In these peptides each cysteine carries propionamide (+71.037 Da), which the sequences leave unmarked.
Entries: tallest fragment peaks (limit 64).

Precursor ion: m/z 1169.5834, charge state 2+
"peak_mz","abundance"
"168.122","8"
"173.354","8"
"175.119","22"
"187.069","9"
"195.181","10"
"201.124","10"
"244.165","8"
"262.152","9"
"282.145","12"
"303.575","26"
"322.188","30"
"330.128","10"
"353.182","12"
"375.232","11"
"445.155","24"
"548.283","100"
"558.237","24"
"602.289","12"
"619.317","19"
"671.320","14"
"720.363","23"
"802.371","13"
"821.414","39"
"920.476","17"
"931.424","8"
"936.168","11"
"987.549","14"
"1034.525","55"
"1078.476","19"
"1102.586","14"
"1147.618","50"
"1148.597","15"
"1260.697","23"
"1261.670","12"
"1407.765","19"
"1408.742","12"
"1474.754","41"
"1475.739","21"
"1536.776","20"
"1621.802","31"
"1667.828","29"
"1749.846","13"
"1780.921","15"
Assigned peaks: 175.119 y1, 201.124 internal-VT, 322.188 y2, 330.128 b3, 445.155 b4, 548.283 y4, 558.237 b5, 602.289 y5-NH3, 619.317 y5, 671.320 b6, 720.363 y6, 802.371 b7, 821.414 y7, 920.476 y8, 931.424 b8, 1034.525 y9, 1078.476 b9, 1147.618 y10, 1260.697 y11, 1407.765 y12, 1536.776 y13, 1667.828 y14, 1780.921 y15
Likeliest peptide: DDVDILMEFLLNVTTAPEFR - almost certain
Modifications: none
Chemical formula: C105H164N24O34S
Monoisotopic mass: 2337.1562 Da
Precursor error: -1.7 ppm
Explained intensity: 67%
Bond coverage: 16 of 19
Measured neutral mass: 2337.152 Da

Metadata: Species sampled: Bos taurus. The sample: strain: German Holstein; material: kidney cortex and medulla; medium: total mixed ration, 15% crude protein. The proteins were cleaved with trypsin. Instrument | Q Exactive HF.